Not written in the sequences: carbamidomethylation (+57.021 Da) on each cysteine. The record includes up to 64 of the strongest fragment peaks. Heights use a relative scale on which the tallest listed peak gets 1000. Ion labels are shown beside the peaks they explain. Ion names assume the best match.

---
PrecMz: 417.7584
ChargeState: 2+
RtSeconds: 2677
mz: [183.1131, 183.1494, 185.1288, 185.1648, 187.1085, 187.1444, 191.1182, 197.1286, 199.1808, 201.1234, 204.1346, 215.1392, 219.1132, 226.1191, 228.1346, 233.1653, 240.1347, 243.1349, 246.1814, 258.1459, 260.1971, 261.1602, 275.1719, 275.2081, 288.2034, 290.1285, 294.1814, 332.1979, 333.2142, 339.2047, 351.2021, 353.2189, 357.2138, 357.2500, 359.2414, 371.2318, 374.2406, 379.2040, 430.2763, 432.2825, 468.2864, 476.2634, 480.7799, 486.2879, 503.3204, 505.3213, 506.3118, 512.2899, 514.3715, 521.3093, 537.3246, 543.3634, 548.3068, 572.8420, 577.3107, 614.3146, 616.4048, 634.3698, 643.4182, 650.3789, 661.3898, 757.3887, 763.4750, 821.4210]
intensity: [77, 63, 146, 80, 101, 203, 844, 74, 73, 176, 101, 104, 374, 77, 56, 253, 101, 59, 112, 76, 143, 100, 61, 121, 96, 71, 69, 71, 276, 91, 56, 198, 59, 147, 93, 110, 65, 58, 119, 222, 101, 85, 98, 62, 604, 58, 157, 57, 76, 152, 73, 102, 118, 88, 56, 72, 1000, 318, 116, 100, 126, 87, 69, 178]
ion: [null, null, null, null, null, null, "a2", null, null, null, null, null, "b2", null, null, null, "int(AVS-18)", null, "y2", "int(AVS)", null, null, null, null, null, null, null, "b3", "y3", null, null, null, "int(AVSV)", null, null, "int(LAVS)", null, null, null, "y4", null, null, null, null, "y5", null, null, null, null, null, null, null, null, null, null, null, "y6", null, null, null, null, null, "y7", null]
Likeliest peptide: AFLAVSVK
ID confidence: secure, 99%
PTMs: none
Calculated mass: 833.5011 Da
Share of listed intensity explained: 42%

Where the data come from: Sample organism: Homo sapiens. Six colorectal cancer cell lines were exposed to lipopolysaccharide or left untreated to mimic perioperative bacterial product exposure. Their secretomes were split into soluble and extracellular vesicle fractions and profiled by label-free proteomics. Sample details: health: colorectal cancer. The sample was digested using trypsin. Spectra were recorded on Q Exactive using HCD fragmentation.